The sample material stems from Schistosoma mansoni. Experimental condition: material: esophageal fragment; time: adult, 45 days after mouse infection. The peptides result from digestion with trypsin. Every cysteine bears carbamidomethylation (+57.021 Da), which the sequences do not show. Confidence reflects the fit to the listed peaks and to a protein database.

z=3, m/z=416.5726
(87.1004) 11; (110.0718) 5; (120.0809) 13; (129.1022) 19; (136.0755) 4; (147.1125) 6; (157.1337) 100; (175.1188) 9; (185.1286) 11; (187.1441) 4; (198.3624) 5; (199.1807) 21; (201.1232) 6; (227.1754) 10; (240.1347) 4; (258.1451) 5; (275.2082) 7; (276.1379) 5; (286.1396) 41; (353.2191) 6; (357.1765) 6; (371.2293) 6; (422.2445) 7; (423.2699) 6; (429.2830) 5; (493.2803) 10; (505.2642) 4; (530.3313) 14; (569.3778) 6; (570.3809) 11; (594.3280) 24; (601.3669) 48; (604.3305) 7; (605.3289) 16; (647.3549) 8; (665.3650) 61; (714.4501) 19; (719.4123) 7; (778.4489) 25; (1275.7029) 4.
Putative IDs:
1) AIGDLIATAM(ox)KK | almost certain, 99%
PTMs: oxidation on M10; Chemical formula: C54H98N14O17S; Mass error: +0.4 ppm; Intensity explained: 76%; Cleavages seen: 9 of 11; Measured neutral mass: 1246.696 Da; Residues whose order the peaks leave open: A1-I2, G3-D4
Ion assignments: 157.13 (a2+), 665.37 (y6+), 601.37 (y6-CH4SO+), 286.14 (int. IGD), 778.45 (y7+), 594.33 (y5+), 199.18 (int. LI-CO), 714.45 (y7-CH4SO+), 129.10 (y1-H2O+), 530.33 (y5-CH4SO+), 185.13 (b2+), 227.18 (int. LI), 493.28 (y4+), 647.35 (y6-H2O+), 275.21 (y2+), 422.24 (y3+), 147.11 (y1+), 357.18 (b4+), 276.14 (int. M(ox)K), 429.28 (y4-CH4SO+)